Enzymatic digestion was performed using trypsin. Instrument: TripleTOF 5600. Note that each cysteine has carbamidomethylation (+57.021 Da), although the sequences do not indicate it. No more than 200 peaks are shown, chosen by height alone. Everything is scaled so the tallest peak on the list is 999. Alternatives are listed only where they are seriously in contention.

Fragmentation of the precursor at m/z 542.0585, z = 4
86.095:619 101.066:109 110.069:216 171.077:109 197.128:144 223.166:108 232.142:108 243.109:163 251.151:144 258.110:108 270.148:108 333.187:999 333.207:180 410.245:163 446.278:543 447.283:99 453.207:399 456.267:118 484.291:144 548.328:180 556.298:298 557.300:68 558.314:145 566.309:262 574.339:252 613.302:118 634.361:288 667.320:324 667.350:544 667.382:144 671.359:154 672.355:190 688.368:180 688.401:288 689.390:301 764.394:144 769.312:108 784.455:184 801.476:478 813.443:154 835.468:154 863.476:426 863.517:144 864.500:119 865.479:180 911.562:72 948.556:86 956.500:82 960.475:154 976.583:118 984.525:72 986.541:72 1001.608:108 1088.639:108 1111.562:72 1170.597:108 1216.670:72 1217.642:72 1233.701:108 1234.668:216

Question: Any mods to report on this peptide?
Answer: None.

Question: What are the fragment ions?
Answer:
333.187	y3
86.095	immonium L/I
667.350	b6
446.278	y4
801.476	y7
863.476	b8
453.207	b4
556.298	y5-18
566.309	b5
574.339	y5
110.069	immonium H
784.455	y7-17
688.368	y6
243.109	int(NQ)
671.359	y6-17
835.468	a8
197.128	int(PV)
251.151	int(IH)
764.394	b7
976.583	b9
232.142	y2
1001.608	y9
1088.639	y10
1233.701	b12-18
447.283	y4 isotope
948.556	a9
984.525	y9-17
557.300	y5-18 isotope

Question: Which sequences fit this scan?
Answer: DSIHLTPVLTSSILNQLTGR - 0.99

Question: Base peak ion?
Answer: Assignment for m/z 333.187: y3, i.e. the last 3 residues (TGR), charge 1+.

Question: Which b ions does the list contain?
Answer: b4, b5, b6, b7, b8 and b9.

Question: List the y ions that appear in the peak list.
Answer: y2, y3, y4, y5, y6, y7, y9 and y10.